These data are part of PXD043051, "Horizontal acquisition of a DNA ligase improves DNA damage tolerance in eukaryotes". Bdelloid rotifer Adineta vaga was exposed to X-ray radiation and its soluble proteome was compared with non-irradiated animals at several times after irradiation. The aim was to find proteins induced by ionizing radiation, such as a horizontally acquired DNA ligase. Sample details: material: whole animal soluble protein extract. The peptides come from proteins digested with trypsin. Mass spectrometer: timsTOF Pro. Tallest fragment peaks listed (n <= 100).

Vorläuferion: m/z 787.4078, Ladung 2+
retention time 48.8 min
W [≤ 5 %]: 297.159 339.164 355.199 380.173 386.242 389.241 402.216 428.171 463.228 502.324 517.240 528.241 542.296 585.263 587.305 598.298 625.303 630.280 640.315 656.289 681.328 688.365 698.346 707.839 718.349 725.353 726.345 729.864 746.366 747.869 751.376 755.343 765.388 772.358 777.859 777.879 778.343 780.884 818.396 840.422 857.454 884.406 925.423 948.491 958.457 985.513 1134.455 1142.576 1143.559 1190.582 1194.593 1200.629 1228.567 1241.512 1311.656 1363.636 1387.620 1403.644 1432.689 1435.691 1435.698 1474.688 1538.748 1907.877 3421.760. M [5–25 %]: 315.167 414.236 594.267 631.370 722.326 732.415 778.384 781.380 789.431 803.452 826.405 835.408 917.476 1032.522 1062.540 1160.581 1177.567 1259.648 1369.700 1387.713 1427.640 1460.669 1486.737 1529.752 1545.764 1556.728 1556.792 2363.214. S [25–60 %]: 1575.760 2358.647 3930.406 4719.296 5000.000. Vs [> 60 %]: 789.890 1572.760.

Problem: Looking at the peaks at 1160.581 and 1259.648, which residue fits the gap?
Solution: Difference 99.067, in line with valine (V) (residue mass 99.068).

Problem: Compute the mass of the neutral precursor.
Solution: 1572.801 Da, from (m/z − 1.00728) × 2.

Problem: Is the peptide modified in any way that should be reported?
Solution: Modifications to report: none.

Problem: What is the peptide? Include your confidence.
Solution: SVQVQNDATELLEK (99%)

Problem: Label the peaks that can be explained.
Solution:
* 389.241 = y3+
* 502.324 = y4+
* 631.370 = y5+
* 732.415 = y6+
* 803.452 = y7+
* 1032.522 = y9+
* 1160.581 = y10+
* 1259.648 = y11+
* 1387.713 = y12+
* 315.167 = b3+
* 414.236 = b4+
* 542.296 = b5+
* 1142.576 = y10-H2O+
* 1143.559 = y10-NH3+
* 1369.700 = y12-H2O+
* 297.159 = b3-H2O+
* 386.242 = a4+

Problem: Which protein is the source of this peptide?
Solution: TOG domain-containing protein (EDS130_LOCUS5342, A0A813TDH6, Adineta ricciae), residues 1041 to 1054; number of other genes with the same peptide: 3.